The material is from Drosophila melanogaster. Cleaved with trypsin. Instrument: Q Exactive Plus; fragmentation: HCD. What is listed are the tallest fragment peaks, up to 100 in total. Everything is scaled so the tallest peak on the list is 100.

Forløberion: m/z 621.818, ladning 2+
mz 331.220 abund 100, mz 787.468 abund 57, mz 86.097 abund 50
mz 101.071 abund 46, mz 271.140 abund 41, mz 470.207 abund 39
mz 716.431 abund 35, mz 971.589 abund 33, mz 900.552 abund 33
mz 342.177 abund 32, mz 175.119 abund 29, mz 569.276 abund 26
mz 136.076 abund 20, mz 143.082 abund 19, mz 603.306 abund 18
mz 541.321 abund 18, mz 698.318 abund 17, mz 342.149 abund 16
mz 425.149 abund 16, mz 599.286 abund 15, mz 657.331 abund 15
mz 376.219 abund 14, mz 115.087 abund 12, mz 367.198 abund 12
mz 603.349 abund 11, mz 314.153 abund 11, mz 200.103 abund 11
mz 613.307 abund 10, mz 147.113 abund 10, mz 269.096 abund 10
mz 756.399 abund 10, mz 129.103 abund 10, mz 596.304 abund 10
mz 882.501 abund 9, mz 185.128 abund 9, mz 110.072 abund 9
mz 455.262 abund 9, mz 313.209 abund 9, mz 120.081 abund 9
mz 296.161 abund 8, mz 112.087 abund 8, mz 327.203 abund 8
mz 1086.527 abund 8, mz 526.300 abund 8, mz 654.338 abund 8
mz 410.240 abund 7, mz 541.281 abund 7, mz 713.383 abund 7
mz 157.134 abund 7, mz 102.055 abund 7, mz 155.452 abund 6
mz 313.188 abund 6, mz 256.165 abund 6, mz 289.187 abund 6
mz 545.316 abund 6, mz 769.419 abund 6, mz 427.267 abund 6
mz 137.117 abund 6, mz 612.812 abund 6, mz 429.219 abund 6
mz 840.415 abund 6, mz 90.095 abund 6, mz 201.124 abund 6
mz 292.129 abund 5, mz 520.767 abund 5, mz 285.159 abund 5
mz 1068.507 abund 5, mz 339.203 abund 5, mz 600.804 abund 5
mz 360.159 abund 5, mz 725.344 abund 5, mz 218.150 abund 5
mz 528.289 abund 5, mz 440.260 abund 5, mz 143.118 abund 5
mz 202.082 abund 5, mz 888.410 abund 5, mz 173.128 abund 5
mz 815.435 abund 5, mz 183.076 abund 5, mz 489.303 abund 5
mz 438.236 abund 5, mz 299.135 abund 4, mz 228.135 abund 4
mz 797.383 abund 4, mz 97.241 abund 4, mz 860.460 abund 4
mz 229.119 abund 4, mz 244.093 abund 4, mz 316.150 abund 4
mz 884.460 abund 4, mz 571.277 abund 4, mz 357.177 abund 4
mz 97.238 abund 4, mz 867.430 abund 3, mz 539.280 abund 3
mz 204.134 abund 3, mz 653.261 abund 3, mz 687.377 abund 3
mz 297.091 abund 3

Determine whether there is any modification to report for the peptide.
Yes. What should be reported: N-ethylmaleimide on C1.

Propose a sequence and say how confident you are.
C(nem)LQVEVDRR
Estimated probability: 0.99

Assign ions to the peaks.
y2 = 331.220; imm(L/I) = 86.097; imm(Q) = 101.071; b3 = 470.207; y1 = 175.119; b4 = 569.276; b5 = 698.318; b2 = 342.149; y5-NH3 = 657.331; a2 = 314.153; precursor-NH3 2+ = 613.307; y6-NH3 = 756.399; y2-H2O = 313.209; imm(R-NH3) = 112.087; a4 = 541.281; imm(E) = 102.055; y4 = 545.316; precursor-H2O 2+ = 612.812; y3-NH3 = 429.219; b8 = 1068.507; y4-NH3 = 528.289; b6 = 797.383; y7-NH3 = 884.460; internal QVE = 357.177
Probable second peptide in the scan: AAQALAINISAAK/2 at m/z 621.36, with b2 = 143.082; y1 = 147.113; y2 = 218.150; b3 = 271.140; y3 = 289.187; b4 = 342.177; y4 = 376.219; b5 = 455.262; y5 = 489.303; b6 = 526.300; y6 = 603.349; y7 = 716.431; y8 = 787.468; y9 = 900.552; y10 = 971.589